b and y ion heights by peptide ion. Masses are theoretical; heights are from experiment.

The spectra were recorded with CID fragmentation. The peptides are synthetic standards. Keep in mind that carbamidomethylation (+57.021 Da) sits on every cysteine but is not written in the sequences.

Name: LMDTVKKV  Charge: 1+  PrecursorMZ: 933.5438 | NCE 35
<360.159, 3>(b3) <374.276, 18>(y3) <461.206, 18>(b4) <473.345, 11>(y4) <560.275, 45>(b5) <688.370, 24>(b6) <816.465, 100>(b7)

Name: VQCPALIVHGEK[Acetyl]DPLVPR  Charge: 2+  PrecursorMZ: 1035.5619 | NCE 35
<371.240, 2>(y3) <388.165, 1>(b3) <484.324, 2>(y4) <526.790, 2>(y9++) <581.377, 100>(y5) <595.320, 2>(y10++) <644.854, 2>(y11++) <669.339, 4>(b6) <696.404, 5>(y6) <745.377, 1>(b13++)
<782.423, 7>(b7) <793.457, 2>(y14++) <841.983, 19>(y15++) <850.445, 1>(b15++) <866.509, 6>(y7) <881.491, 8>(b8) <921.998, 24>(y16++) <948.506, 1>(b17++) <986.028, 3>(y17++) <995.552, 15>(y8)
<1018.550, 40>(b9) <1052.573, 25>(y9) <1075.572, 3>(b10) <1189.632, 33>(y10) <1204.614, 6>(b11) <1288.701, 25>(y11) <1374.720, 5>(b12) <1401.785, 13>(y12) <1489.747, 73>(b13) <1514.869, 4>(y13)
<1585.906, 1>(y14) <1586.800, 3>(b14) <1682.959, 4>(y15) <1699.884, 2>(b15) <1798.952, 12>(b16) <1842.990, 1>(y16)

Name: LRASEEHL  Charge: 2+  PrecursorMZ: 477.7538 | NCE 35
<269.161, 7>(y2) <270.192, 2>(b2) <398.203, 57>(y3) <412.206, 100>(b7++) <421.212, 49>(y7++) <428.262, 2>(b4) <557.304, 20>(b5) <685.315, 3>(y6) <686.347, 37>(b6) <823.406, 6>(b7)